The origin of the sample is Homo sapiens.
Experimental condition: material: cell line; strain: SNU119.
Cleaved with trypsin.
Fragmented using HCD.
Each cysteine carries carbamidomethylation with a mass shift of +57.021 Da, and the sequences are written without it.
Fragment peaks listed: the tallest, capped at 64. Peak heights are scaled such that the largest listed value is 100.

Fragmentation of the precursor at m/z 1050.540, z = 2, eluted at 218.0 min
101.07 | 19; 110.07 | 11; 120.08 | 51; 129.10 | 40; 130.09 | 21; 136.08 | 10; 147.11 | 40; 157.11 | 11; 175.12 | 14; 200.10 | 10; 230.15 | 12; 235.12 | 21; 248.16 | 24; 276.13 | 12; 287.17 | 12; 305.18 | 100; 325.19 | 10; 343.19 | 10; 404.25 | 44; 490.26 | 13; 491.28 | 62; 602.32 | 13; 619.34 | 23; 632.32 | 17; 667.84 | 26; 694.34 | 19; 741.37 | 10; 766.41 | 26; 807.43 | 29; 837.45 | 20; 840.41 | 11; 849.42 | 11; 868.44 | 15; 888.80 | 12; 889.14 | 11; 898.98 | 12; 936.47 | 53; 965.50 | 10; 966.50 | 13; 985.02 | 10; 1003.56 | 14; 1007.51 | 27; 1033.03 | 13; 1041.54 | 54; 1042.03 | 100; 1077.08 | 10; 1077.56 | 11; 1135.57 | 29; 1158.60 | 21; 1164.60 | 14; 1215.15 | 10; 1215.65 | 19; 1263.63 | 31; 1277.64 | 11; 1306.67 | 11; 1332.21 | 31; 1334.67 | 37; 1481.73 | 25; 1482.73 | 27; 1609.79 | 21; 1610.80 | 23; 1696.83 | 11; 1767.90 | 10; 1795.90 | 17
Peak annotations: {"305.18": "y_3", "1042.03": "prec-NH3++", "491.28": "y_5", "1041.54": "prec-H2O++", "936.47": "b_7", "120.08": "imm. F", "404.25": "y_4", "147.11": "y_1", "129.10": "y_1-H2O", "1334.67": "b_11", "1263.63": "b_10", "807.43": "b_6", "1135.57": "b_9", "1482.73": "b_12 M+1", "1007.51": "b_8", "667.84": "b_11++", "766.41": "y_7", "1481.73": "b_12", "248.16": "y_2", "1610.80": "b_13 M+1", "619.34": "y_6", "130.09": "y_1-NH3", "1609.79": "b_13", "837.45": "y_8", "694.34": "b_5", "101.07": "imm. Q", "1795.90": "b_15", "632.32": "b_10++", "1164.60": "y_11", "602.32": "y_6-NH3", "490.26": "b_3", "230.15": "y_2-H2O", "276.13": "int FQ", "287.17": "y_3-H2O", "1306.67": "a_11", "1696.83": "b_14", "965.50": "y_9", "343.19": "b_2", "200.10": "int AQ", "741.37": "b_12++", "1767.90": "a_15"}
Ranked matches:
1. RWFGFLEAQQAFQSVGTK (0.99)
Monoisotopic mass: 2099.0589 Da
Explained intensity: 79%
Bonds covered: 15 of 17
Protein match: Bifunctional glutamate/proline--tRNA ligase (EPRS1, P07814)
Observed mass: 2099.065 Da
Residues whose order the peaks leave open: R1-W2, G4-F5